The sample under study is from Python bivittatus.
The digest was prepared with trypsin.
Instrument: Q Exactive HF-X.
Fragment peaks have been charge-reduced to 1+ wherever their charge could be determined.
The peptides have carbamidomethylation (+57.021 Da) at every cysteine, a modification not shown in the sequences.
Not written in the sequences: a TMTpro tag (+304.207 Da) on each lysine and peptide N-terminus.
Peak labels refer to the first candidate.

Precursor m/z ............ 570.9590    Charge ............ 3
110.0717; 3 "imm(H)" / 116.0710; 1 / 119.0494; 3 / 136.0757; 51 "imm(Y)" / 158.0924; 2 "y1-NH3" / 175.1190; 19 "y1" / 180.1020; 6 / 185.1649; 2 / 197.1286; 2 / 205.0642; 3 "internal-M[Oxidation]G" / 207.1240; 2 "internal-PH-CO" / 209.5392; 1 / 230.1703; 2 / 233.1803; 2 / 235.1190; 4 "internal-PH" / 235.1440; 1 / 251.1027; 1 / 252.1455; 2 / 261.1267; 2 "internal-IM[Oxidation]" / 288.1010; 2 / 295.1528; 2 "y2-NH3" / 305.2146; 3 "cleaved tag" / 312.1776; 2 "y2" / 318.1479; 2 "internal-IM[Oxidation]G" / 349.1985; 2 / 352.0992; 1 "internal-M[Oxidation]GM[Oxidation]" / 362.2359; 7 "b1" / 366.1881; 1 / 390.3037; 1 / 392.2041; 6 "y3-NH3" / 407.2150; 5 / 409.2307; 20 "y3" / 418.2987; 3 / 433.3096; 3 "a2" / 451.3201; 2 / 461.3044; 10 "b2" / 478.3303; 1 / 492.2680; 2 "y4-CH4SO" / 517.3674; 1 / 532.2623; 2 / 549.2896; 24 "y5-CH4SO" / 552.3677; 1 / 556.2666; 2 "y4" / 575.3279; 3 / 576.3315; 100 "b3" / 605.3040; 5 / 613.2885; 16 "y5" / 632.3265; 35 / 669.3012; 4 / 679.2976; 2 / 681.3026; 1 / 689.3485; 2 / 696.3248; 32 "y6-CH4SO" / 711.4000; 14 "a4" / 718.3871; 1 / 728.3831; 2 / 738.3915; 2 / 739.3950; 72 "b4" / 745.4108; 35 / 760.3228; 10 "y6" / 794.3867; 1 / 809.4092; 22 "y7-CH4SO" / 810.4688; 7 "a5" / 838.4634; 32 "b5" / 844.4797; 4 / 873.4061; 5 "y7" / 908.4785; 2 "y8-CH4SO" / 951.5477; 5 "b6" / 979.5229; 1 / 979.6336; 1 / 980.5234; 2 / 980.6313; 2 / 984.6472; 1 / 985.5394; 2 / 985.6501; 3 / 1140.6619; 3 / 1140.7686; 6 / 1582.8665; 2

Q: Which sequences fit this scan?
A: GVDYVIM[Oxidation]GM[Oxidation]PHR
Est. probability: 99%

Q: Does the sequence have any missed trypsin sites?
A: No.

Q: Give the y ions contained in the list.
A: y1, y2, y3, y4, y5, y6 and y7.

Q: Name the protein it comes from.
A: 2-oxoglutarate dehydrogenase complex component E1 (OGDH, A0A9F2NUW0), residues 315 to 326.

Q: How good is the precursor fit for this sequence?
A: Calculation gives m/z 570.9591, hence an error of -0.1 ppm.